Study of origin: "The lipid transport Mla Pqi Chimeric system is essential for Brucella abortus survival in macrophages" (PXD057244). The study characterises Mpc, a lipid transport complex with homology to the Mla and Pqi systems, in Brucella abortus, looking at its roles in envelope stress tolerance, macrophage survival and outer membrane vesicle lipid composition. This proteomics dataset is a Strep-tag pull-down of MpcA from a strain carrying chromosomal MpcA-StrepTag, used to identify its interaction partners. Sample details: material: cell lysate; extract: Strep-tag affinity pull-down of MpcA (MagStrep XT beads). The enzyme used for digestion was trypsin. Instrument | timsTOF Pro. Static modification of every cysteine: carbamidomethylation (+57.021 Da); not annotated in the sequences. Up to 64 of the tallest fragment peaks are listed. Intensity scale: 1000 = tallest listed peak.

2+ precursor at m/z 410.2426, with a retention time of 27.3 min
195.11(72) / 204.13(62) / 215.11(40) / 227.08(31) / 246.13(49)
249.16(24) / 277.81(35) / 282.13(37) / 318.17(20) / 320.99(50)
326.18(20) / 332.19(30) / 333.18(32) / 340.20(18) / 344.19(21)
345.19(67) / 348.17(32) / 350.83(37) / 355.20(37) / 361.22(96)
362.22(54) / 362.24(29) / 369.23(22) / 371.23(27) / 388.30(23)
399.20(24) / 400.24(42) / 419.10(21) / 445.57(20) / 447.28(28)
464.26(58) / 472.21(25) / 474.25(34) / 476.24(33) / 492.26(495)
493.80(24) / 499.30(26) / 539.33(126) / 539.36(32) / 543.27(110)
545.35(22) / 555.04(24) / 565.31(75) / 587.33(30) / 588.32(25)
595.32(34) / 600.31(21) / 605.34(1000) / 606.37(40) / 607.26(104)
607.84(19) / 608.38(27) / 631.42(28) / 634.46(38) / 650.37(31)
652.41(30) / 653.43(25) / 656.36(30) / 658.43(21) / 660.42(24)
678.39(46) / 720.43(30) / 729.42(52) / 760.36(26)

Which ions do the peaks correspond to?
- y3, 361.22
- y4, 492.26
- y5, 605.34
- y3-NH3, 344.19
- y4-H2O, 474.25
- y5-H2O, 587.33
- y5-NH3, 588.32

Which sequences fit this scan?
TLLMVSR
Est. probability: 95%

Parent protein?
Formyltetrahydrofolate deformylase (purU, Q579C8), residues 88 to 94.

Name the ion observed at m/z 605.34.
m/z 605.34 is assigned as y5, that is, the last 5 residues (LMVSR), charge 1+.

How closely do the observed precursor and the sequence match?
We calculate m/z 410.2415, so the error is +2.7 ppm.